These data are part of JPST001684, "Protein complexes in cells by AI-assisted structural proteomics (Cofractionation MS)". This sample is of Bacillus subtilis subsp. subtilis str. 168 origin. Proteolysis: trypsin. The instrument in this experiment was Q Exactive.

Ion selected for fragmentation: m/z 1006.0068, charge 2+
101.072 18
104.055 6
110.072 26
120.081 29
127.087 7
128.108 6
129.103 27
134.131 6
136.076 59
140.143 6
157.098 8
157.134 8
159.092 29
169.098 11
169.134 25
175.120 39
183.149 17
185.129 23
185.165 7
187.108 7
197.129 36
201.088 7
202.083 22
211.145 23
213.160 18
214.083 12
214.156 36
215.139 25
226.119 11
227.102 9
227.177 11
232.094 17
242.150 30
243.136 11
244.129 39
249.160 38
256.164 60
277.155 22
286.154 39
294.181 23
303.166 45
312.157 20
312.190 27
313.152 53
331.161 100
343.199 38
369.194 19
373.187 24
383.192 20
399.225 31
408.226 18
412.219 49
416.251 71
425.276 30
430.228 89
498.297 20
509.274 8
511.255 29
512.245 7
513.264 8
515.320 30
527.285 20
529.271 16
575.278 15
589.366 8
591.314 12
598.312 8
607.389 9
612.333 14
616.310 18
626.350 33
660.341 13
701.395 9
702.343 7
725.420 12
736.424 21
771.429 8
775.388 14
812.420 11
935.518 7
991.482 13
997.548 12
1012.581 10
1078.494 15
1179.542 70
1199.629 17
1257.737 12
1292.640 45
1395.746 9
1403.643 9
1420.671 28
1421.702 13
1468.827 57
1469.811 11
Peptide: YISNIQITSSESLGVEDR
Posterior probability: 99%
Monoisotopic mass: 2009.9906 Da
Mass error: +4.2 ppm
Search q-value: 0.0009
From protein: Glucose-6-phosphate 1-dehydrogenase (zwf, P54547)
Residues: 207-224
Precursor neutral mass: 2009.999 Da
Order taken from the database: Y1-I2, S3-I5, S10-E11, S12-L13, G14-D17
Labelled peaks:
- 101.072: imm Q
- 136.076: imm Y
- 175.120: y1
- 249.160: a2
- 277.155: b2
- 575.278: y5
- 591.314: b5
- 702.343: b6-17
- 775.388: y7
- 991.482: y9
- 1078.494: y10
- 1179.542: y11
- 1292.640: y12
- 1403.643: y13-17
- 1420.671: y13